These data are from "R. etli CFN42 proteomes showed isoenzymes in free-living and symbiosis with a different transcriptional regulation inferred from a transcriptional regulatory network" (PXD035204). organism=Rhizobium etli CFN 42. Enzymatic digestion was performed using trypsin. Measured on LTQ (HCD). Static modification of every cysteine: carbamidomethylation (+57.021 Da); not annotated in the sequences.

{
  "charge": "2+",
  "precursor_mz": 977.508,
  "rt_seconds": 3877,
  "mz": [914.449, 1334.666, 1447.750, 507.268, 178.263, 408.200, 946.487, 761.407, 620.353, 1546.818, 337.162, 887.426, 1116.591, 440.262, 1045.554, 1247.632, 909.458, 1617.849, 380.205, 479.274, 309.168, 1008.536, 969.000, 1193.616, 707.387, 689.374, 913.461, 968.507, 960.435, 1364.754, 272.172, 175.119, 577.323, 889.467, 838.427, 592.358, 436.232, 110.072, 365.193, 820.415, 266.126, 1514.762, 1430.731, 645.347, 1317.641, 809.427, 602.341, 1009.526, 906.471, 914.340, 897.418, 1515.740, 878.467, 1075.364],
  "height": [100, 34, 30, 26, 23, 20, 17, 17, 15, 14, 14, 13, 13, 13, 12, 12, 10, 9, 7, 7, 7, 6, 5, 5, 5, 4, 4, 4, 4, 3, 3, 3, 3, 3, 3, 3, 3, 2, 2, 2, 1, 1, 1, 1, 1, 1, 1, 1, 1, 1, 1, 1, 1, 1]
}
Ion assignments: y13 = 1334.67 | y14 = 1447.75 | b6 = 507.27 | b5 = 408.20 | y9 = 946.49 | y7 = 761.41 | b7 = 620.35 | y15 = 1546.82 | b4 = 337.16 | y11 = 1116.59 | y4 = 440.26 | y10 = 1045.55 | y12 = 1247.63 | b10 = 909.46 | y16 = 1617.85 | a5 = 380.21 | a6 = 479.27 | a4 = 309.17 | b11 = 1008.54 | parent-NH3++ = 969.00 | b13 = 1193.62 | b8 = 707.39 | b8-H2O = 689.37 | parent-H2O++ = 968.51 | y2 = 272.17 | y1 = 175.12 | y5 = 577.32 | y8 = 889.47 | b9 = 838.43 | a7 = 592.36 | immonium H = 110.07 | int. GHAV = 365.19 | b9-H2O = 820.42 | int. AGH = 266.13 | b16 = 1514.76 | y14-NH3 = 1430.73 | y13-NH3 = 1317.64 | y16++ = 809.43 | b7-H2O = 602.34 | y18++ = 906.47
Peptide: AAGHAVISMAVGQPSHPAPR (prob. 99%)
Monoisotopic mass: 1953.0003 Da; Share of listed intensity explained: 68%; Cleavages seen: 15 of 19; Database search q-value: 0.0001; Species: Rhizobium etli; Neutral mass: 1953.001 Da